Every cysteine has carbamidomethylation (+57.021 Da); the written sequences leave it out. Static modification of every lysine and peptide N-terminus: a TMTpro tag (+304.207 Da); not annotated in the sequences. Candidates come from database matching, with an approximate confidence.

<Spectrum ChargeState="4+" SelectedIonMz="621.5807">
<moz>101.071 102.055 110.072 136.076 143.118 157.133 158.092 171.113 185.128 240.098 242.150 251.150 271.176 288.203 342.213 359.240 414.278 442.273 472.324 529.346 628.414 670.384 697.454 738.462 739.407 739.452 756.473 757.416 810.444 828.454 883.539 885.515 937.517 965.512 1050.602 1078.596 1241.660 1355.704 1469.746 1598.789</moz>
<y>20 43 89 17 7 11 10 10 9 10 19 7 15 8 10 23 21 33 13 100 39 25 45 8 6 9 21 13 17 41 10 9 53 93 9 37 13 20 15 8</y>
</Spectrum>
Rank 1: HIDSAHLYNNEEQVGLAIR (prob. 99%)
Modified residues: only the fixed ones; Formula: C102[13C]7H172N30[15N]2O34; Theoretical neutral mass: 2482.2889 Da; Mass error: +1.9 ppm; Matched intensity: 92%; Neutral mass: 2482.294 Da; Stretches of unproven order: I2-D3, I18-R19
What each peak is:
  529.35 y5
  965.51 b6
  110.07 Imm-H
  937.52 a6
  102.06 Imm-E
  828.45 b5
  628.41 y6
  1078.60 b7
  442.27 b1
  670.38 b3
  359.24 y3
  756.47 y7
  414.28 a1
  101.07 Imm-Q
  1355.70 b9
  242.15 internal GLA
  136.08 Imm-Y
  810.44 b5-H2O
  1469.75 b10
  271.18 y2-NH3
  1241.66 b8
  757.42 b4
  472.32 y4
  157.13 internal LA-CO
  171.11 internal GL
  342.21 y3-NH3
  158.09 y1-NH3
  885.52 y8
  739.45 y7-NH3
  1050.60 a7
  185.13 internal LA
  1598.79 b11
  288.20 y2
  143.12 internal GL-CO
  251.15 internal HL
  739.41 b4-H2O

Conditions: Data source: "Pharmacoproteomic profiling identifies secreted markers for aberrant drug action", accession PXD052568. Species of origin: Homo sapiens. Cleaved with trypsin.